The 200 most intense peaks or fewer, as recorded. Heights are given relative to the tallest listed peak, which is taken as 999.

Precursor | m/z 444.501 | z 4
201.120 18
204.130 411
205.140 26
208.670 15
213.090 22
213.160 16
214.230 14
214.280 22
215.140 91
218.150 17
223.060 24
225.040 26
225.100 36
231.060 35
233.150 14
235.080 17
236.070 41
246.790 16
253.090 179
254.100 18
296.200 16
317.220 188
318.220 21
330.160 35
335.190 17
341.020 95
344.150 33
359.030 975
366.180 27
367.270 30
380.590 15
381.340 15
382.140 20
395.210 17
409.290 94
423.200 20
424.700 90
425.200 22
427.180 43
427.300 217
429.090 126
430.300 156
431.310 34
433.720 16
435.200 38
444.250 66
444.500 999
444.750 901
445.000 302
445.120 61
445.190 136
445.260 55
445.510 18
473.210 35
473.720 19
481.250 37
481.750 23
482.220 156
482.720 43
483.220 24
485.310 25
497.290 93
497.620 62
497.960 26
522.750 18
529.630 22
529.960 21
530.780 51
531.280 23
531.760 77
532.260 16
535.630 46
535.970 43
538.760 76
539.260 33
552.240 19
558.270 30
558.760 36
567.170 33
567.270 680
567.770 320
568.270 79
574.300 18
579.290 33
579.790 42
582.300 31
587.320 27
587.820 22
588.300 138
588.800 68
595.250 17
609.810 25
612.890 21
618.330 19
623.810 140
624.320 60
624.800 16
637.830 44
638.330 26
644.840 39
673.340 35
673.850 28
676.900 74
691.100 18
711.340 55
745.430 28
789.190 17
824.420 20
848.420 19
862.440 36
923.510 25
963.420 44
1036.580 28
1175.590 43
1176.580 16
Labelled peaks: 317.220 = y3 | 318.220 = y3 iso1 | 423.200 = b4 | 430.300 = y4 | 444.500 = precursor++++ | 444.750 = precursor++++ iso1 | 445.000 = precursor++++ iso2 | 497.290 = y13+++ | 497.620 = y13+++ iso1 | 535.630 = y14+++ | 552.240 = b5 | 558.270 = b10-H2O++ | 558.760 = b10-NH3++ | 567.270 = b10++ | 567.770 = b10++ iso1 | 568.270 = b10++ iso2 | 623.810 = b11++ | 673.340 = b12++ | 676.900 = y12++ | 745.430 = y13++
Putative peptide: AVDHENVRPDIVLLGK - 99%
Modifications: none
Bond coverage: 8 of 15
Protein: Ornithine aminotransferase, mitochondrial (Oat, P04182)
Position in protein: 277-292
Species: Rattus norvegicus
Peptide ends: one end was not made by the enzyme

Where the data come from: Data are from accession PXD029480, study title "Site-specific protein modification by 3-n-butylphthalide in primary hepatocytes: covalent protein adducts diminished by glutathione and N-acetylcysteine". The sample was taken from Rattus norvegicus. The proteins were cleaved with trypsin. Acquired on Q Exactive HF-X.